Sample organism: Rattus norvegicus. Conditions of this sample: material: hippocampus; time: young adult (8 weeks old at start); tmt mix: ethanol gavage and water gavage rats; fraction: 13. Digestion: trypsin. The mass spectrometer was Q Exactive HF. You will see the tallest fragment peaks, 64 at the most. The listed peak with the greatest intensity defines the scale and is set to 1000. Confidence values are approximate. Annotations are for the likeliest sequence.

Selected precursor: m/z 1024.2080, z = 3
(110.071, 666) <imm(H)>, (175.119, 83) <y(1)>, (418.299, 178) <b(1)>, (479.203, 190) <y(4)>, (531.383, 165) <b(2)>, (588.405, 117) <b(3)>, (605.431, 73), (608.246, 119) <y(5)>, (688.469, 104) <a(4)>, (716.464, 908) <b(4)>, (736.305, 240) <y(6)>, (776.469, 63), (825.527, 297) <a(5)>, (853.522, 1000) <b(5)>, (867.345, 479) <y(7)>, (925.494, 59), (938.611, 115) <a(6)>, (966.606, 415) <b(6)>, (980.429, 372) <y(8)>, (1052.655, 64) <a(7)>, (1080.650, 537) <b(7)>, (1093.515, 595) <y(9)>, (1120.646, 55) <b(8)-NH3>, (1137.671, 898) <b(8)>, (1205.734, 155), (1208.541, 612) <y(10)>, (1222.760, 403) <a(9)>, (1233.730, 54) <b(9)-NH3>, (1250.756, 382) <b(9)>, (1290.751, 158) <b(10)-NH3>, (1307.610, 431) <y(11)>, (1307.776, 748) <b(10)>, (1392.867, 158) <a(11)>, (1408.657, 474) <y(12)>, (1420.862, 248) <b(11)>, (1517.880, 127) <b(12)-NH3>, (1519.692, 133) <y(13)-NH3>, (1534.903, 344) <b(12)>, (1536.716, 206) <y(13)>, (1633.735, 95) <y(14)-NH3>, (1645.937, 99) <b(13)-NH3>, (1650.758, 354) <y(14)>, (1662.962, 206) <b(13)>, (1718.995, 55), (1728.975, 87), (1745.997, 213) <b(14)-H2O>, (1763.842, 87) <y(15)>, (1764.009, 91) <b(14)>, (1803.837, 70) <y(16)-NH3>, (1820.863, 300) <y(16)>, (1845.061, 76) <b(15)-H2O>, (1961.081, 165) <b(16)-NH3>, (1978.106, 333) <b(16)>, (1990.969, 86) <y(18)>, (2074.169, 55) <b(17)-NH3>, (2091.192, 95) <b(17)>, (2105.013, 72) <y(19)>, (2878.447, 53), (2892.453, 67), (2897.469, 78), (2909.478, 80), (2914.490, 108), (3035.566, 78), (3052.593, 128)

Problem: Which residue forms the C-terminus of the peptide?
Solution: Arginine [R].

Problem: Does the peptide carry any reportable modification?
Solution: Yes. Present: a TMTpro tag on the N-terminus and carbamidomethylation on C24.

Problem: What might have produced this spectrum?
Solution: (+304.21)-LIGQHLNGLGLNQTVDLLMQESGC(+57.02)R, probability 0.99

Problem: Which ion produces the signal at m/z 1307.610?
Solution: For m/z 1307.610, the assignment is y(11): the last 11 residues (VDLLMQESGCR), charge 1+.

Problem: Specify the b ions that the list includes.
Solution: b1, b2, b3, b4, b5, b6, b7, b8, b9, b10, b11, b12, b13, b14, b16 and b17.

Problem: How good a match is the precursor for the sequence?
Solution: theoretical_mz=1024.2081; error=-0.1 ppm.

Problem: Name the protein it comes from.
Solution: WD repeat-containing protein 26 (Wdr26, A0A8L2Q1C0), residues 195 to 219.